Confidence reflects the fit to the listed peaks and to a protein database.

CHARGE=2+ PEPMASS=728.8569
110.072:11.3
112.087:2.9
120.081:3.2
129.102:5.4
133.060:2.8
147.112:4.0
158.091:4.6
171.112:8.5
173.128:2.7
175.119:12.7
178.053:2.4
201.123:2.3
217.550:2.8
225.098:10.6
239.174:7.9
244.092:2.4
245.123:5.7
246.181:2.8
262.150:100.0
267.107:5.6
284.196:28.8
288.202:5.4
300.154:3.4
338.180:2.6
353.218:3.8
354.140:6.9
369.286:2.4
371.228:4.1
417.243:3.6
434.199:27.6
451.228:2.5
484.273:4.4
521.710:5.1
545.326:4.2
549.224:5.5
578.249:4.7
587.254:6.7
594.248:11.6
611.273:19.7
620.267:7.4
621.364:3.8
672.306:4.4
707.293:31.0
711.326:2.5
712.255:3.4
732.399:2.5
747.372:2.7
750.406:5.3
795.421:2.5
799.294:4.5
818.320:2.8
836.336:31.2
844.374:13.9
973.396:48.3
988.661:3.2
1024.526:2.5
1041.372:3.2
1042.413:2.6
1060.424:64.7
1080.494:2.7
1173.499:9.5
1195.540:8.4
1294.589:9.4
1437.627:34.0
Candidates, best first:
1. LGLLSHESADGDSR (confident, 99%)
Chemical formula: C59H97N19O24
Precursor mass error: +2.6 ppm
Intensity explained: 73%
Bonds covered: 12 of 13
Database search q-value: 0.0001
Protein's organism: Rattus norvegicus
Fragment annotation: {"110.072": "immonium H", "112.087": "immonium R-NH3", "158.091": "y1-NH3", "171.112": "b2", "173.128": "int(LS-CO)", "175.119": "y1", "201.123": "int(LS)", "225.098": "int(SH)", "244.092": "int(ADG)", "245.123": "y2-NH3", "262.150": "y2", "267.107": "int(HE)", "284.196": "b3", "338.180": "int(LSH)", "354.140": "int(SHE)", "371.228": "int(GLLS)", "434.199": "y4", "521.710": "y10-H2O++", "549.224": "y5", "578.249": "y11-H2O++", "587.254": "y11++", "620.267": "y6", "621.364": "b6", "672.306": "y13++", "707.293": "y7", "732.399": "b7-H2O", "750.406": "b7", "818.320": "y8-H2O", "836.336": "y8", "973.396": "y9", "1042.413": "y10-H2O", "1060.424": "y10", "1173.499": "y11", "1195.540": "b12"}

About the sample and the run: The sample was obtained from Rattus norvegicus. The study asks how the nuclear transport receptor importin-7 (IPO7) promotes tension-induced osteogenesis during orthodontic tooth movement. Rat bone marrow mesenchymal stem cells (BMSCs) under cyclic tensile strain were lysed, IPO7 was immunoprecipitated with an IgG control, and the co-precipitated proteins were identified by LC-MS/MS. Sample details: material: bone marrow mesenchymal stem cells (lysate); pull-down: anti-IPO7 antibody; extract: immunoprecipitate. The sample was digested using trypsin. Instrument = Q Exactive. Fragments with a clear isotope pattern were recalculated as singly charged ions.